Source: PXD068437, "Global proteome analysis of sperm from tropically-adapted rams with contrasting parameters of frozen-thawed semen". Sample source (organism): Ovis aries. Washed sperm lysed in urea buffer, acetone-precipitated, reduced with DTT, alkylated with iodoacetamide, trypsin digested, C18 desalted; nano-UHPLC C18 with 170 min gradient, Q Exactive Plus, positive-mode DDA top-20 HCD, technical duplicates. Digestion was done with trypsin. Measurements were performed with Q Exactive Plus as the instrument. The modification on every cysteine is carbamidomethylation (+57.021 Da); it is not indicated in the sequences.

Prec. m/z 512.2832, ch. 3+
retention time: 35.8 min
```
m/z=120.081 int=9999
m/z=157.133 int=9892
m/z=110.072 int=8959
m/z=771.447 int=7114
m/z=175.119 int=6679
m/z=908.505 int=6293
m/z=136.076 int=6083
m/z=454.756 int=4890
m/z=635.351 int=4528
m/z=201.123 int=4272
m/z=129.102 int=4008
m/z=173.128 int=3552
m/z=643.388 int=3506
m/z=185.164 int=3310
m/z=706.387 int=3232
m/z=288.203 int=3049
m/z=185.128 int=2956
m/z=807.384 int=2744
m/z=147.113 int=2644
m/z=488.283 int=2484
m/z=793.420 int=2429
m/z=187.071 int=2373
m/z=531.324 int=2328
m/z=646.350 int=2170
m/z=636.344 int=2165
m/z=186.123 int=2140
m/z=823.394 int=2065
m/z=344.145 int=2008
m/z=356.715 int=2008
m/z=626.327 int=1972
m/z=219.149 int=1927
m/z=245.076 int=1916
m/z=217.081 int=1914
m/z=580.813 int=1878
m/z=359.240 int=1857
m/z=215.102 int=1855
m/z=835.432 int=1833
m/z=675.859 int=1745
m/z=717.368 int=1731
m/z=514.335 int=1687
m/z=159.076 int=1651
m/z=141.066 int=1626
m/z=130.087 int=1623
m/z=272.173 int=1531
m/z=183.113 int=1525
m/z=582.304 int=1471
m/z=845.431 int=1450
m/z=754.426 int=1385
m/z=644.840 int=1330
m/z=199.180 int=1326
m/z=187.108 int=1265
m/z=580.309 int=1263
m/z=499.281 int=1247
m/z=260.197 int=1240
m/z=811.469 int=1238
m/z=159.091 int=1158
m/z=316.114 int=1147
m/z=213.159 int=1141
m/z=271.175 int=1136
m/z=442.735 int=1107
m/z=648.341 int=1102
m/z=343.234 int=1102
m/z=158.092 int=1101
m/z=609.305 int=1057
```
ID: AIVDEVHQNQILR (99%)
PTMs: none
Calculated mass: 1533.8263 Da
Explained intensity: 37%
Backbone bonds with an ion: 7 of 12
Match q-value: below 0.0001
Source protein: Uncharacterized protein (JEQ12_000225, A0A6P3E672)
Location: 9-21
Taxon: Ovis aries
Stretches of unproven order: A1-I2, D4-V6, N9-I11
Identified fragments: {"110.072": "H immonium", "157.133": "a2", "158.092": "y1-NH3", "175.119": "y1", "185.128": "b2", "271.175": "y2-NH3", "288.203": "y2", "344.145": "VDE internal", "454.756": "y7 2+", "626.327": "y10 2+", "643.388": "y5", "675.859": "y11 2+", "754.426": "y6-NH3", "771.447": "y6", "908.505": "y7"}